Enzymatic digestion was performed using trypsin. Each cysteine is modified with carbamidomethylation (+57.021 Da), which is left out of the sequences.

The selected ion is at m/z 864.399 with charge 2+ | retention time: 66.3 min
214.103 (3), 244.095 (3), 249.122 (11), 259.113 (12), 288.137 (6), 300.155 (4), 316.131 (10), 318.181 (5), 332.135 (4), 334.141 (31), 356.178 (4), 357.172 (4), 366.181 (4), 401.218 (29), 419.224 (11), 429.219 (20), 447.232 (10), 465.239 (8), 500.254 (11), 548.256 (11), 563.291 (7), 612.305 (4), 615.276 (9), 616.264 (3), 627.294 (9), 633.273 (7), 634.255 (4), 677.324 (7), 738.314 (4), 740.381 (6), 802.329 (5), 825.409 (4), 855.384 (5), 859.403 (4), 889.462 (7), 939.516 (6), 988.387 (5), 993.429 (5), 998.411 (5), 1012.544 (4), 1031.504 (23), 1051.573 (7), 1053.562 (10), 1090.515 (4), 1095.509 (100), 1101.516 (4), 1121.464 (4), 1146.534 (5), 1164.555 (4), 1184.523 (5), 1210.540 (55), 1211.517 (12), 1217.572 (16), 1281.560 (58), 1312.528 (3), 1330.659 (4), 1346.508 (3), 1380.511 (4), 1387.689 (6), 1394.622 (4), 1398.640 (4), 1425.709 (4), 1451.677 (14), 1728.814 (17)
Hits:
1. EFGIADPEEIM(+15.99)WFK	0.99
Elemental formula: C81H114N16O24S | Theoretical neutral mass: 1726.7913 Da | Explained intensity: 71% | Bond coverage: 8 of 13 | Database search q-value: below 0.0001 | Residues the ladder does not order: E1-F2, P7-E8, M11-K14
What each peak is: y4 (627.294), y5 (740.381), y8 (1095.509), y8(2+) (548.256), y9 (1210.540), y10 (1281.560), y11 (1394.622), y12 (1451.677), b3 (334.141), b4 (447.232), b6 (633.273), b8 (859.403), b9 (988.387), b10 (1101.516), y4-CH4SO (563.291), y8-CH4SO (1031.504), y9-CH4SO (1146.534), y10-CH4SO (1217.572), y11-CH4SO (1330.659), y12-CH4SO (1387.689), b2-H2O (259.113), b3-H2O (316.131), b4-H2O (429.219), b5-H2O (500.254), b6-H2O (615.276), a2 (249.122), a4 (419.224), precursor-H2O(2+) (855.384), IAD internal (300.155), FGI internal (318.181), GIAD internal (357.172), PEEIM(+15.99) internal (616.264), PEEIM(+15.99)W internal (802.329)